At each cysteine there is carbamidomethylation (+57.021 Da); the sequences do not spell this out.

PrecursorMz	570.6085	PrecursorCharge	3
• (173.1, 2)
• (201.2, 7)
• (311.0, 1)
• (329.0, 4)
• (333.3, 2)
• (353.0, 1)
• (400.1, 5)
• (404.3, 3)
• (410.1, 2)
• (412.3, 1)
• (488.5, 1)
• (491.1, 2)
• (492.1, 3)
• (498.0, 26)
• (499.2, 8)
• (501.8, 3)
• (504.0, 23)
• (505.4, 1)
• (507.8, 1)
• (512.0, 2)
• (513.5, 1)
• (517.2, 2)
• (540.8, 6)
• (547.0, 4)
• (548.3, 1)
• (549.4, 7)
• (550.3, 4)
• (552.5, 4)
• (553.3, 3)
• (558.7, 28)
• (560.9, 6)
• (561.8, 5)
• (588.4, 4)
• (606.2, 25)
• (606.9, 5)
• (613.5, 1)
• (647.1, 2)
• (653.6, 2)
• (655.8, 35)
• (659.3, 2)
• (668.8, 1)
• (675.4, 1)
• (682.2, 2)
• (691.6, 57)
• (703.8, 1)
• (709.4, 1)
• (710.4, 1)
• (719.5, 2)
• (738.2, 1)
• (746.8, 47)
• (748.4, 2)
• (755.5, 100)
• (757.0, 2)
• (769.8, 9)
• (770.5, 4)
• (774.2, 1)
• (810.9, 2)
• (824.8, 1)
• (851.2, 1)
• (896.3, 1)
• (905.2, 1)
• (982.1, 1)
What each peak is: [(404.3, "y(4)"), (492.1, "y(10)²⁺"), (549.4, "y(11)²⁺ +D"), (606.2, "y(12)²⁺ +N"), (655.8, "y(13)²⁺ +V"), (691.6, "y(14)²⁺ +A"), (755.5, "y(15)²⁺ +Q"), (504.0, "y(15)³⁺"), (201.2, "b(2) +AE"), (329.0, "b(3) +Q"), (400.1, "b(4) +A"), (498.0, "y(15)-H2O³⁺"), (173.1, "a(2)"), (746.8, "y(15)-H2O²⁺ or y(15)-NH3²⁺")]
Putative peptide: AEQAVNDHADAAIAADK
Confidence: 0.99
Modified residues: none
Formula: C70H112N22O28
Error: +1.2 ppm
Intensity explained: 71%
Cleavages seen: 7 of 16
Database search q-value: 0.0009
Measured neutral mass: 1708.804 Da

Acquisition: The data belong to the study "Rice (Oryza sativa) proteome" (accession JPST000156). The sample analysed here came from Oryza sativa. Conditions of this sample: material: undifferentiated cultured cells; extract: tryptic digest; fraction: SCX fraction 2. Enzymatic digestion was performed using trypsin. Instrument of acquisition: LTQ Orbitrap. Fragment tolerance: 0.5 m/z.